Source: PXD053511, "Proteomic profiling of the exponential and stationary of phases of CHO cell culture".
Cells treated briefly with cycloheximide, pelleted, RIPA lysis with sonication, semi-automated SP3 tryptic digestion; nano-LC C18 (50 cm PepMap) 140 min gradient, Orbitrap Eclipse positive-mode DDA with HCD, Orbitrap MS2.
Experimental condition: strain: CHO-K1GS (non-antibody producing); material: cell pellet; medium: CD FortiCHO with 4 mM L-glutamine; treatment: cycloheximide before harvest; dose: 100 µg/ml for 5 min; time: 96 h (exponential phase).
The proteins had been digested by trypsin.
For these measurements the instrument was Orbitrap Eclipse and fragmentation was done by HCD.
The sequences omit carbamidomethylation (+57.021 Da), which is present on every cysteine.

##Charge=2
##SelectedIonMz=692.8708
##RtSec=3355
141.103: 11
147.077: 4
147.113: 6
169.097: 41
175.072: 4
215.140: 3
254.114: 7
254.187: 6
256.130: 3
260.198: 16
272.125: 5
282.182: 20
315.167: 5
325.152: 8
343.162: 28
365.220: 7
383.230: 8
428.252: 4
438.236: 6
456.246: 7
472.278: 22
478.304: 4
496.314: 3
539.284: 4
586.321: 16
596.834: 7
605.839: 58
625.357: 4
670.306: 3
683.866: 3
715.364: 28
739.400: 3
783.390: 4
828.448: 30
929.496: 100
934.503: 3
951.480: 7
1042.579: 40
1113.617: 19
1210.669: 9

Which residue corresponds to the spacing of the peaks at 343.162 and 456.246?
The interval measures 113.084 and matches leucine or isoleucine (L/I), residue mass 113.084.

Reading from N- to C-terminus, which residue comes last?
Lysine (K)

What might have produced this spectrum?
SSPAITLENPDIK (high)

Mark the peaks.
147.113 (y1), 260.198 (y2), 472.278 (y4), 586.321 (y5), 715.364 (y6), 828.448 (y7), 929.496 (y8), 1042.579 (y9), 1113.617 (y10), 1210.669 (y11), 605.839 (y11(2+)), 175.072 (b2), 272.125 (b3), 343.162 (b4), 456.246 (b5), 596.834 (y11-H2O(2+)), 254.114 (b3-H2O), 325.152 (b4-H2O), 438.236 (b5-H2O), 539.284 (b6-H2O), 147.077 (a2), 315.167 (a4), 428.252 (a5), 683.866 (prec-H2O(2+)), 141.103 (int PA-CO), 169.097 (int PA), 215.140 (int IT), 256.130 (int SPA), 282.182 (int PAI), 383.230 (int PAIT), 496.314 (int PAITL), 625.357 (int PAITLE)

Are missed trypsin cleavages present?
Missed sites: 0.

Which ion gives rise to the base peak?
The peak at m/z 929.496 comes from y8, that is, the last 8 residues (TLENPDIK), charge 1+.

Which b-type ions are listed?
b2, b3, b4 and b5.